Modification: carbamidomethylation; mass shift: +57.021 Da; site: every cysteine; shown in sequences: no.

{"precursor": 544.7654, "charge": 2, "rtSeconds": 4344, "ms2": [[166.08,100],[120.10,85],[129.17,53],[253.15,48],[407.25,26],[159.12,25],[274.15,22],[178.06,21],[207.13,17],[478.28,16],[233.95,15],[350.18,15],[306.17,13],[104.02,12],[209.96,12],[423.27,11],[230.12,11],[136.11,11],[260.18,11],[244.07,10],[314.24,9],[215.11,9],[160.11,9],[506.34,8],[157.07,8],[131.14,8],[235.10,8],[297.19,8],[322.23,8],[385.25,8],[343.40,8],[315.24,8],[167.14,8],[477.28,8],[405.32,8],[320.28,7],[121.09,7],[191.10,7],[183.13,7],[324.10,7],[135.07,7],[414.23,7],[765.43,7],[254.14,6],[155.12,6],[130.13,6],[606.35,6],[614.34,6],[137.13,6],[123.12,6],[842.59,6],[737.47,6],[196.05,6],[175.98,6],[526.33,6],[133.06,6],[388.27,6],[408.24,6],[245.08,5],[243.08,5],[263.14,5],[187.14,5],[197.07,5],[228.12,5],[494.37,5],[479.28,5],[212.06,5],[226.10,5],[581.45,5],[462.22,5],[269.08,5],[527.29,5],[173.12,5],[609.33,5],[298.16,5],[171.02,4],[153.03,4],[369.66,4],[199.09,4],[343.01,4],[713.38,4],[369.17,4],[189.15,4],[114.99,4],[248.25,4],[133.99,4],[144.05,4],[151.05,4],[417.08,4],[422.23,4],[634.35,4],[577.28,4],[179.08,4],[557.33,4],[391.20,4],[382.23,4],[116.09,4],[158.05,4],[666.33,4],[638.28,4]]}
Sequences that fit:
1) MKYWGVASF | very high, 99%
Mods: none
Elemental formula: C53H73N11O12S
Calculated mass: 1087.5161 Da
Share of listed intensity explained: 33%
Bonds covered: 5 of 8
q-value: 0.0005
Order not shown by the fragments: M1-K2, Y3-W4, G5-V6
Matched peaks: [(166.08, "y1"), (120.10, "immonium F"), (253.15, "y2"), (159.12, "immonium W"), (306.17, "y3-H2O"), (423.27, "b3 or y4"), (136.11, "immonium Y"), (260.18, "b2"), (324.10, "y3"), (765.43, "b6"), (243.08, "b2-NH3"), (609.33, "b4")]

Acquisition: For digestion, trypsin was used. Fragmentation technique: HCD. The fragment scans are low resolution (about ±0.5 m/z).